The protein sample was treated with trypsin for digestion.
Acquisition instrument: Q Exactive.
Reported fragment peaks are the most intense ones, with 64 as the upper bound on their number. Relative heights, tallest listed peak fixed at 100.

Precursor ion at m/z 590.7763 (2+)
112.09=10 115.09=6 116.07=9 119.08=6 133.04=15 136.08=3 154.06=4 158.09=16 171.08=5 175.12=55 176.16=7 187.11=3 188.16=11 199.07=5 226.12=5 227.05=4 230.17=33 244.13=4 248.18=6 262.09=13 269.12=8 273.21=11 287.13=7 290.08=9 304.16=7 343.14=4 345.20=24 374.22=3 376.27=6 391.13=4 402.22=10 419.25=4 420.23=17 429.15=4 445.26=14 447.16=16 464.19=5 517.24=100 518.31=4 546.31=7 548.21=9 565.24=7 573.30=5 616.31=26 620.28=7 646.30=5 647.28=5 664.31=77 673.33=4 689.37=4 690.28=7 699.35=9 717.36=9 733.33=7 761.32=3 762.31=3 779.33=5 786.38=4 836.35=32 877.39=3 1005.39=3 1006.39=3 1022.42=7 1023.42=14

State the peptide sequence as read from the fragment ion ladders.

Since the precursor at m/z 590.7763 has charge 2+, its neutral mass is 1179.538 Da.

With water plus a proton (19.018) as the starting point, the y ladder from the C-terminus reads:
y1 175.12: +156.10 = R
y2 304.16: +129.04 = E
y3 464.19: +160.03 = C(+57.02)
y4 565.24: +101.05 = T
y5 664.31: +99.07 = V
y6 779.33: +115.02 = perhaps D
y7 836.35: +57.02 = G
How far from the last y ion to MH+? 344.20 = D with the terminal +229.16

b series (read from the N-terminus; start 1.007, a proton):
b1 345.20: +344.19 = D with the terminal +229.16
b2 402.22: +57.02 = G
b3 517.24: +115.02 = perhaps D
b4 616.31: +99.07 = V
b5 717.36: +101.05 = T
b6 877.39: +160.03 = C(+57.02)
Step from the last b ion to MH+ less water: 285.14 = a mass that would fit E + R, or V + W

Putting the steps together: (+229.16)-DG[115.02 Da]VTC(+57.02)ER. This is not a full sequence.

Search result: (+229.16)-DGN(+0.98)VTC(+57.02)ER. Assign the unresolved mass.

N(+0.98) weighs 115.027, for the gap of 115.02.
Its calculated mass is 1179.539 Da, and the precursor gives 1179.538.

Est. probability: 0.99
Interpreted peaks: 175.12 [y1], 304.16 [y2], 464.19 [y3], 565.24 [y4], 664.31 [y5], 779.33 [y6], 836.35 [y7], 345.20 [b1], 402.22 [b2], 517.24 [b3], 616.31 [b4], 717.36 [b5], 877.39 [b6], 158.09 [y1-NH3], 287.13 [y2-NH3], 447.16 [y3-NH3], 548.21 [y4-NH3], 646.30 [y5-H2O], 647.28 [y5-NH3], 761.32 [y6-H2O], 762.31 [y6-NH3], 699.35 [b5-H2O], 374.22 [a2], 689.37 [a5], 262.09 [int. TC(+57.02)], 290.08 [int. C(+57.02)E], 391.13 [int. TC(+57.02)E], 112.09 [immonium R-NH3], 133.04 [immonium C(cam)], 230.17 [tag ion]